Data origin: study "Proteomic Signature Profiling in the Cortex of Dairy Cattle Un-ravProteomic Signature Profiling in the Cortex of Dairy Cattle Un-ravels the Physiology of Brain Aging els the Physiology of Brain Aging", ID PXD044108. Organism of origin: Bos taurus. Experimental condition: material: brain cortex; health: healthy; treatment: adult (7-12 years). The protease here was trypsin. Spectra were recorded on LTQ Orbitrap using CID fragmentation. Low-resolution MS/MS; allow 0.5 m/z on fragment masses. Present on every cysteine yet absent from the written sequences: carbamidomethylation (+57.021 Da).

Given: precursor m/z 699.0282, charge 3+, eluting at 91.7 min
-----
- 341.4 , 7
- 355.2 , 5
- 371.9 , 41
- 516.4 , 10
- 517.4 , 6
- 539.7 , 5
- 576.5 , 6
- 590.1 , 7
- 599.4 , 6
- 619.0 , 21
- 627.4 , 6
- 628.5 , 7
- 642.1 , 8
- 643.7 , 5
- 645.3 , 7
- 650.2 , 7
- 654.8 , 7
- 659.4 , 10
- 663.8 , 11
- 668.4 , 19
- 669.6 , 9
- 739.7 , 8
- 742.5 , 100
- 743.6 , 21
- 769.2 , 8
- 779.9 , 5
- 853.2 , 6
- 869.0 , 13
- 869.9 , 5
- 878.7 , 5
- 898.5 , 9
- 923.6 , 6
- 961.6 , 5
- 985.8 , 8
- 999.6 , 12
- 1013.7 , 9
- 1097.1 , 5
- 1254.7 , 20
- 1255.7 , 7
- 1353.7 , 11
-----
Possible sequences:
1. VGLAPETTETPTGVPEAAQAR (fairly high)
Formula: C89H147N25O33; Share of listed intensity explained: 68%; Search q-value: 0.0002; Protein match: PAXIP1 associated glutamate rich protein 1 (PRRT2, A0AAA9TQS6); Protein positions: 140-160; Organism: Bos taurus; Stretches of unproven order: V1-A4, P5-T7, E9-G13, A17-R21
Peak labels: y_7 742.5, y_7²⁺ 371.9, y_7 13C 743.6, b_13-H2O²⁺ 619.0, b_13 1254.7, b_7 668.4, y_17-H2O²⁺ 869.0, y_10 or b_10 999.6, b_14 1353.7, y_13²⁺ 663.8, y_5 516.4, b_7 13C 669.6, y_9 or b_9 898.5, y_6 645.3, b_13 13C 1255.7, b_4 341.4, y_6-H2O 627.4